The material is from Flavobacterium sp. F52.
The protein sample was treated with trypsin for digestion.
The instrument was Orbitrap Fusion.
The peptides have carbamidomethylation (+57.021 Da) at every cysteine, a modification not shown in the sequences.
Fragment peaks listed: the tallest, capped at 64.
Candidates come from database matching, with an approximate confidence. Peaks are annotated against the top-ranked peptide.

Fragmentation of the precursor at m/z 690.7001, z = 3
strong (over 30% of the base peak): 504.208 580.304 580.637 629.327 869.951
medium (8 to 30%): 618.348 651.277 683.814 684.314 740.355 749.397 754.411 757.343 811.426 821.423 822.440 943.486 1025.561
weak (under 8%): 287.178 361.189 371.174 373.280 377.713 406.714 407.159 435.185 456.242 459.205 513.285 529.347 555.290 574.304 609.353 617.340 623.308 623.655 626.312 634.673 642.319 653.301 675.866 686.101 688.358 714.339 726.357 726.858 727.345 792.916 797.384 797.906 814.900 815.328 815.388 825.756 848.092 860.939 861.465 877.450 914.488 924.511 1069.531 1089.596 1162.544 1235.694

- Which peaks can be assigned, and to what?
  - 373.280: y3
- 617.340: y5
- 754.411: y6
- 377.713: y6^2+
- 811.426: y7
- 924.511: y8
- 1025.561: y9
- 513.285: y9^2+
- 1235.694: y11
- 618.348: y11^2+
- 675.866: y12^2+
- 749.397: y13^2+
- 792.916: y14^2+
- 821.423: y15^2+
- 869.951: y16^2+
- 580.304: y16^3+
- 943.486: y17^2+
- 629.327: y17^3+
- 609.353: y11-H2O^2+
- 860.939: y16-H2O^2+
- 555.290: b6-H2O
- 504.208: int PGSFD
- 580.637: y16^3+ iso1

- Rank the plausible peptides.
  AIFPGSFDPITLGHEDIIK
Confidence in the match: secure
Lower-ranked matches: none in contention